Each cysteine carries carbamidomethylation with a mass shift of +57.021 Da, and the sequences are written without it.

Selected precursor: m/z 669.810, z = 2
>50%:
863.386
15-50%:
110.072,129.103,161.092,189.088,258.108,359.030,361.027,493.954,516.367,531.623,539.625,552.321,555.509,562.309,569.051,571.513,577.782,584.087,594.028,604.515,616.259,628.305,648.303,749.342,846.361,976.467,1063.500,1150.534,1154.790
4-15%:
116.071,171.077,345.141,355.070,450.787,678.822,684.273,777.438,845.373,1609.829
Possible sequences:
- STSSLNTEETNR (0.99)
Elemental formula: C51H87N17O25 | Share of listed intensity explained: 39% | Protein match: Uncharacterized protein (Tb06.28P18.620, Q585N8) | Protein's organism: Trypanosoma brucei
Labelled peaks:
a2 161.092
b2-H2O 171.077
b2 189.088
b3-H2O 258.108
b4-H2O 345.141
y5 648.303
y6 749.342
y7-H2O 845.373
y7-NH3 846.361
y7 863.386
y8 976.467
y9 1063.500
y10 1150.534

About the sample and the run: Sampled organism(s): Trypanosoma brucei. The sample: material: cells; time: bloodstream form. enzyme=trypsin. MS used: Q Exactive. Note that fragments of known charge are reported as if singly charged.